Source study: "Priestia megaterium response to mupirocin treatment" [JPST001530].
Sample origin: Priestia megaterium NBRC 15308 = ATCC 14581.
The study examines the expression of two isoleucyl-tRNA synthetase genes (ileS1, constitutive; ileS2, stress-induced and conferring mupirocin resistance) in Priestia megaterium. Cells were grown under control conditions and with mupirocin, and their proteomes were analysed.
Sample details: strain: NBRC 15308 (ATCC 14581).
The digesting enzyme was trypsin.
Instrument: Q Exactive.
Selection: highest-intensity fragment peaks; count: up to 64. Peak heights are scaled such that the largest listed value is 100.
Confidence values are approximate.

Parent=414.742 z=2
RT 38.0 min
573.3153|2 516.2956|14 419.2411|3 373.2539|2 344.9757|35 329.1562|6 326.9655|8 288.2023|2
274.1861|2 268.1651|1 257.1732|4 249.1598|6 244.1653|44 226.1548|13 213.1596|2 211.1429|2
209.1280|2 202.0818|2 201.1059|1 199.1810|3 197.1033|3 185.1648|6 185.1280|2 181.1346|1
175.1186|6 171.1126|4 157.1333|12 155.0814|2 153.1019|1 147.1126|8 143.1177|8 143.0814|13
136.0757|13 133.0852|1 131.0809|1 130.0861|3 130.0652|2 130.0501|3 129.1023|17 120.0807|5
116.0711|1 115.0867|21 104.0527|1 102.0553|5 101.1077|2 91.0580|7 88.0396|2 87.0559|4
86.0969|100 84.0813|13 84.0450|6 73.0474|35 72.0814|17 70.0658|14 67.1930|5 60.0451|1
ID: AALGPMLR - near certain
PTMs: none
Formula: C36H65N11O9S
Calculated monoisotopic mass: 827.4687 Da
Share of listed intensity explained: 36%
Bonds covered: 6 of 7
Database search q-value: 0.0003
Protein: Protein nucleotidyltransferase YdiU (ydiU, A0A0B6ATU0)
Species: Priestia megaterium
Measured neutral mass: 827.469 Da
Fragment ions:
573.3153|2 [y5] 516.2956|14 [y4] 419.2411|3 [y3] 373.2539|2 [?] 344.9757|35 [?] 329.1562|6 [?] 326.9655|8 [?] 288.2023|2 [y2]
274.1861|2 [?] 268.1651|1 [internal-LGP] 257.1732|4 [?] 249.1598|6 [?] 244.1653|44 [?] 226.1548|13 [?] 213.1596|2 [?] 211.1429|2 [?]
209.1280|2 [?] 202.0818|2 [?] 201.1059|1 [?] 199.1810|3 [?] 197.1033|3 [?] 185.1648|6 [?] 185.1280|2 [?] 181.1346|1 [?]
175.1186|6 [y1] 171.1126|4 [?] 157.1333|12 [?] 155.0814|2 [?] 153.1019|1 [?] 147.1126|8 [?] 143.1177|8 [?] 143.0814|13 [b2]
136.0757|13 [?] 133.0852|1 [?] 131.0809|1 [?] 130.0861|3 [?] 130.0652|2 [?] 130.0501|3 [?] 129.1023|17 [?] 120.0807|5 [?]
116.0711|1 [?] 115.0867|21 [a2] 104.0527|1 [immonium M] 102.0553|5 [?] 101.1077|2 [?] 91.0580|7 [?] 88.0396|2 [?] 87.0559|4 [?]
86.0969|100 [immonium L/I] 84.0813|13 [?] 84.0450|6 [?] 73.0474|35 [?] 72.0814|17 [?] 70.0658|14 [immonium P] 67.1930|5 [?] 60.0451|1 [?]